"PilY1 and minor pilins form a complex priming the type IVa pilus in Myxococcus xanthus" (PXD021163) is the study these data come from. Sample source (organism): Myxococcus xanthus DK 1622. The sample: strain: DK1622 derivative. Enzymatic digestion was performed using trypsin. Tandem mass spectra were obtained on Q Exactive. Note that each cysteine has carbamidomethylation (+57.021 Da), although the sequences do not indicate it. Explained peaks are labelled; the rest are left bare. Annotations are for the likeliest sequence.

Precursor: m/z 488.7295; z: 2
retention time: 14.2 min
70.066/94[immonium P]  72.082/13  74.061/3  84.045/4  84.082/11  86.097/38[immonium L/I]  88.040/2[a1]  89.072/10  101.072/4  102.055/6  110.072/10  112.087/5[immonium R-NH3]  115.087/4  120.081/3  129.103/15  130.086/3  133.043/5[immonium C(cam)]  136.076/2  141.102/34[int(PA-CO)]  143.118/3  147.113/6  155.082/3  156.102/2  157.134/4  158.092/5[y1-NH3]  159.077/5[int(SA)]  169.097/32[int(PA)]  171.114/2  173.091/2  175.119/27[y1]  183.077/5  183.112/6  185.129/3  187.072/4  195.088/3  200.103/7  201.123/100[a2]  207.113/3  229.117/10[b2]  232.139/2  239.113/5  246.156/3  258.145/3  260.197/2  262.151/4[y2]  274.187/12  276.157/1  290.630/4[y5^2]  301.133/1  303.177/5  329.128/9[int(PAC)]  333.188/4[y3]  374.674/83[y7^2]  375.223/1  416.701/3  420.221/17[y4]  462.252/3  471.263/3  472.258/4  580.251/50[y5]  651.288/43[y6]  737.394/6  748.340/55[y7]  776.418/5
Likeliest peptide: DLPACSASR
Certainty: 99%
Modified residues: only the fixed ones
Molecular formula: C38H65N13O15S
Cleavages seen: 7 of 8
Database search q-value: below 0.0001
Protein: P1 family peptidase (HNV28_24860, A0A7Y4MTD8)
Position in protein: 273-281
Precursor neutral mass: 975.444 Da
Stretches of unproven order: D1-L2